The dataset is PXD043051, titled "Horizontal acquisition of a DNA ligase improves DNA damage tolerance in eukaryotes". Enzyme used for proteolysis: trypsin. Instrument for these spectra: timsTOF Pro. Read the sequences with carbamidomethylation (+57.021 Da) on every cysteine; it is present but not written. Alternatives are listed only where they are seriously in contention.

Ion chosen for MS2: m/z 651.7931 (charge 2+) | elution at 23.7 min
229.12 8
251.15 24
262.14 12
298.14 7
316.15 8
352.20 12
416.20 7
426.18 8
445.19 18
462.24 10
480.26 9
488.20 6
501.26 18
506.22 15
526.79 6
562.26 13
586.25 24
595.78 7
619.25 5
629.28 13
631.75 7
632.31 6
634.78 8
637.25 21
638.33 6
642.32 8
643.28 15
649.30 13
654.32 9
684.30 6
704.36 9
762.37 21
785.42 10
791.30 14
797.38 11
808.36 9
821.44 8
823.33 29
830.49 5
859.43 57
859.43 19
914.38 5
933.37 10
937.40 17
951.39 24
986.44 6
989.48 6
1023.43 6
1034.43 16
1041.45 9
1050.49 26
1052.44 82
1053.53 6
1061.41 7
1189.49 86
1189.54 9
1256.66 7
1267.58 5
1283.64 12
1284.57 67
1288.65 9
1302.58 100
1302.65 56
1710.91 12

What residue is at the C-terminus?
K (lysine).

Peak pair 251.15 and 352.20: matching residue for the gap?
Measured gap 101.05 versus residue mass 101.05: a match to threonine (T).

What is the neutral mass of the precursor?
The neutral mass is 1301.572 Da, from (m/z − 1.00728) × 2.

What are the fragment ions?
y2 +DK = 262.14, y4 +ED = 506.22, y5 +M = 637.25, y6 +W = 823.33, y7 +Q = 951.39, y8 +T = 1052.44, y9 +H = 1189.49, b2 +LH = 251.15, b3 +T = 352.20, b4 +Q = 480.26, b6 +WM = 797.38, b8 +ED = 1041.45, y4-H2O = 488.20, y5-H2O = 619.25, y7-H2O = 933.37, y8-H2O = 1034.43, y9-H2O^2 = 586.25, b4-H2O = 462.24, b8-H2O = 1023.43, precursor-NH3^2 = 643.28, precursor = 1302.58

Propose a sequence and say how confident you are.
LHTQWMEDDK (confidence 99%)

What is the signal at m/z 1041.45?
mz=1041.45; ion=b8; description=the first 8 residues (LHTQWMED), charge 1+